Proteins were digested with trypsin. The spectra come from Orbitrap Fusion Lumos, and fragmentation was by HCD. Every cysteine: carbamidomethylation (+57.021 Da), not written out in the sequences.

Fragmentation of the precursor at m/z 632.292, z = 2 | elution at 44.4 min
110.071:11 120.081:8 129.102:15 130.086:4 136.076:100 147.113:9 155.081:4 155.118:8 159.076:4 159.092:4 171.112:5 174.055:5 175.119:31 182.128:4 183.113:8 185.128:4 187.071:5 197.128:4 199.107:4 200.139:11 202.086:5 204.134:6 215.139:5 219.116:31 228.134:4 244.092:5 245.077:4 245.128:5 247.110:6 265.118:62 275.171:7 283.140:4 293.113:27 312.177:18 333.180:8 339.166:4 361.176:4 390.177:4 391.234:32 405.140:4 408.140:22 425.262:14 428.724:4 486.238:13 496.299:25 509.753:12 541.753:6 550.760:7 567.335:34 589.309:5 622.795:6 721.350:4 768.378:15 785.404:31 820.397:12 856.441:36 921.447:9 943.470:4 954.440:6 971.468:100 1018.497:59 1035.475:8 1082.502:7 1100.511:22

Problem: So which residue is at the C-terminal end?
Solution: The residue is arginine (R).

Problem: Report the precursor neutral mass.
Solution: The m/z less the proton mass (1.00728), all multiplied by 2, is 1262.569 Da.

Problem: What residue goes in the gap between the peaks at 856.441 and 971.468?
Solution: Spacing 115.027 -> aspartate (D), residue mass 115.027.

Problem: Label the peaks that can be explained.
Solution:
  175.119 y1
  312.177 y2
  425.262 y3
  496.299 y4
  567.335 y5
  785.404 y6
  856.441 y7
  428.724 y7++
  971.468 y8
  486.238 y8++
  1100.511 y9
  550.760 y9++
  293.113 b2
  408.140 b3
  768.378 y6-NH3
  954.440 y8-NH3
  1082.502 y9-H2O
  541.753 y9-H2O++
  265.118 a2
  159.076 DA-CO internal
  185.128 AL internal
  187.071 DA internal
  245.077 ED internal
  405.140 DAW[+31.9898] internal
  110.071 immonium H
  136.076 immonium Y
  159.092 immonium W

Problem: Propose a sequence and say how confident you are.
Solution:
- YEDAW[+31.9898]AALHR (strong, 90%)